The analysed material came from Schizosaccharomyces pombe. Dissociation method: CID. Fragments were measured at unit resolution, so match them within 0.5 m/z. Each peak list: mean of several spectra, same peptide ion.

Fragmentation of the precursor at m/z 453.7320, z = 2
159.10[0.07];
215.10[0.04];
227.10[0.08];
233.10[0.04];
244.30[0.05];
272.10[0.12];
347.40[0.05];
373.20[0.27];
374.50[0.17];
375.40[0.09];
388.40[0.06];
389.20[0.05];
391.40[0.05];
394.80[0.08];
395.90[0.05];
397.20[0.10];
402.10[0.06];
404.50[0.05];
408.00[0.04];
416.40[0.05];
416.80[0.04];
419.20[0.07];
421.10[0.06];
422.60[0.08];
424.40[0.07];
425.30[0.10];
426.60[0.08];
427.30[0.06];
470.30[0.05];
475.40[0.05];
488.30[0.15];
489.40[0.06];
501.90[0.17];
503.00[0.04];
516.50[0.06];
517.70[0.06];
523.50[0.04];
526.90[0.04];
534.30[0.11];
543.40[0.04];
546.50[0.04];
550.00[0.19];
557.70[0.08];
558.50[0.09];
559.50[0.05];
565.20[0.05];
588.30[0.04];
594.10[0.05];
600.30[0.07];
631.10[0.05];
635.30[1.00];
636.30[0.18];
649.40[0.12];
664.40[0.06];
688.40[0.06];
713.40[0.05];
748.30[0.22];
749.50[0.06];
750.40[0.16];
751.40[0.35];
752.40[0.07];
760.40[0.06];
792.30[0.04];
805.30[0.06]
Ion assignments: 373.20 is y3 +PEK; 488.30 is y4 +D; 635.30 is y5 +F; 748.30 is y6 +I; 159.10 is b2 +TG; 272.10 is b3 +I; 419.20 is b4 +F; 534.30 is b5 +D; 760.40 is b7 +PE; 470.30 is y4-H2O; 244.30 is a3; 489.40 is y4 13C; 636.30 is y5 13C
Peptide: TGIFDPEK - confident
Elemental formula: C41H63N9O14
Calculated mass: 905.4494 Da
Intensity explained: 39%
Source protein: Exosome complex component csl4 (csl4, O59821)
Protein positions: 32-39